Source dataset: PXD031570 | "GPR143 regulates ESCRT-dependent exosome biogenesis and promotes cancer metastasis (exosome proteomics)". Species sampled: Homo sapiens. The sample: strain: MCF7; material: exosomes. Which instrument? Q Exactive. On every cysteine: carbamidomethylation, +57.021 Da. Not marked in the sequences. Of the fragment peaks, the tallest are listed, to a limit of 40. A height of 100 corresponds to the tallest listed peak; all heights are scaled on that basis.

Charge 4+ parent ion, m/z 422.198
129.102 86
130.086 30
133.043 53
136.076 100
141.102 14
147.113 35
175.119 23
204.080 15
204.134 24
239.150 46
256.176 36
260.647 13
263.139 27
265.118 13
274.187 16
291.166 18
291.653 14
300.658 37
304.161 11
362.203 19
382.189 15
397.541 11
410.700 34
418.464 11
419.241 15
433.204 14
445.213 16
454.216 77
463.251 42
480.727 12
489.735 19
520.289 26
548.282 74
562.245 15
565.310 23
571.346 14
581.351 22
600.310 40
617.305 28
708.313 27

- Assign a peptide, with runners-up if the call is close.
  {"VRYECASGYHTASGK": 0.99}

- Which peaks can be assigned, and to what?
  136.08 = immonium Y, 129.10 = y1-H2O, 454.22 = y9^2, 548.28 = b4, 133.04 = immonium C(cam), 239.15 = b2-NH3, 463.25 = y5, 600.31 = y6, 300.66 = y6^2, 256.18 = b2, 147.11 = y1, 410.70 = y8^2, 130.09 = y1-NH3, 708.31 = b5, 520.29 = a4, 204.13 = y2, 362.20 = y4, 489.74 = y10^2, 291.17 = y3, 445.21 = y9-H2O^2, 419.24 = b3, 382.19 = y7^2, 291.65 = y6-H2O^2, 480.73 = y10-H2O^2

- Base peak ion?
  m/z 136.076, ion immonium Y, the immonium ion of tyrosine.

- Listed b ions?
  b2, b3, b4 and b5.